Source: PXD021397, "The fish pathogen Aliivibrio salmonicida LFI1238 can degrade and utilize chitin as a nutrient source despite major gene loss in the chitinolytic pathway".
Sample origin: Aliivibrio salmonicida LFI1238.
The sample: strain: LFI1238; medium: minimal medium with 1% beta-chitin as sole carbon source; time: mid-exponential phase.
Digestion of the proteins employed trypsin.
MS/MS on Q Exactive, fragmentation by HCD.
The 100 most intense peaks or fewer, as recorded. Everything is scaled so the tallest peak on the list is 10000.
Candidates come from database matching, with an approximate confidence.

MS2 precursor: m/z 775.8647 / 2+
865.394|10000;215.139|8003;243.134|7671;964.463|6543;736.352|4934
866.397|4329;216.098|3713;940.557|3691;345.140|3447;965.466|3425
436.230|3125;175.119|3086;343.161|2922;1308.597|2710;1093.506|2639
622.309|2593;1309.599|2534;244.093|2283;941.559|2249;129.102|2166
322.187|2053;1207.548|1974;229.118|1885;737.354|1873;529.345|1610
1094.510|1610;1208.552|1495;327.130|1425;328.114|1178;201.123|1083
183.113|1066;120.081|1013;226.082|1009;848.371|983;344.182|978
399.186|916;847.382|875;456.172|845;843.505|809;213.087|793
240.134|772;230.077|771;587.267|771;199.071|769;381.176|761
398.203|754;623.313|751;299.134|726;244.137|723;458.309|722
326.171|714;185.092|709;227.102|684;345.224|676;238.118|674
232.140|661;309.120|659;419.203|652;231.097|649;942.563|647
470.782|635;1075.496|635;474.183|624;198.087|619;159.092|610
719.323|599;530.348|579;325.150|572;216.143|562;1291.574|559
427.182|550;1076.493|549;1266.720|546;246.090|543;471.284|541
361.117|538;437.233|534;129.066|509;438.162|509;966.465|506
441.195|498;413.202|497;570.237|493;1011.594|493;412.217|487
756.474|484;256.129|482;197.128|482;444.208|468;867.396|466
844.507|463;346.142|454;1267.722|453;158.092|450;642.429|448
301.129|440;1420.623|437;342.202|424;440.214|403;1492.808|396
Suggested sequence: IETNEVENWNFR, very high, 99%
Modifications: none
Elemental formula: C68H99N19O23
Monoisotopic mass: 1549.7161 Da
Share of listed intensity explained: 76%
Bond coverage: 11 of 11
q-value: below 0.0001
From protein: MOSC domain-containing protein (VSAL_I1485, B6EL70)
Species: Aliivibrio salmonicida
Measured neutral mass: 1549.715 Da
Peak labels: 120.081 = imm. F; 158.092 = y1-17; 159.092 = imm. W; 175.119 = y1; 198.087 = int TN-18; 201.123 = int EV-28; 213.087 = int ET-18; 215.139 = a2; 216.098 = int TN; 216.143 = a2+i; 226.082 = int NE-18; 229.118 = int EV; 231.097 = int ET; 243.134 = b2; 244.093 = int NE; 244.137 = b2+i; 301.129 = int NW; 322.187 = y2; 325.150 = int NEV-18; 326.171 = b3-18; 327.130 = int ETN-18; 343.161 = int NEV; 344.182 = b3; 345.140 = int ETN; 346.142 = int ETN+i; 419.203 = y3-17; 436.230 = y3; 437.233 = y3+i; 440.214 = b4-18; 441.195 = b4-17; 444.208 = int TNEV; 474.183 = int ETNE; 570.237 = b5-17; 587.267 = b5; 622.309 = y4; 623.313 = y4+i; 719.323 = y11^2; 736.352 = y5; 737.354 = y5+i; 847.382 = y6-18; 848.371 = y6-17; 865.394 = y6; 866.397 = y6+i; 867.396 = y6+2i; 964.463 = y7; 965.466 = y7+i; 966.465 = y7+2i; 1075.496 = y8-18; 1076.493 = y8-18+i; 1093.506 = y8; 1094.510 = y8+i; 1207.548 = y9; 1208.552 = y9+i; 1291.574 = y10-17; 1308.597 = y10; 1309.599 = y10+i; 1420.623 = y11-17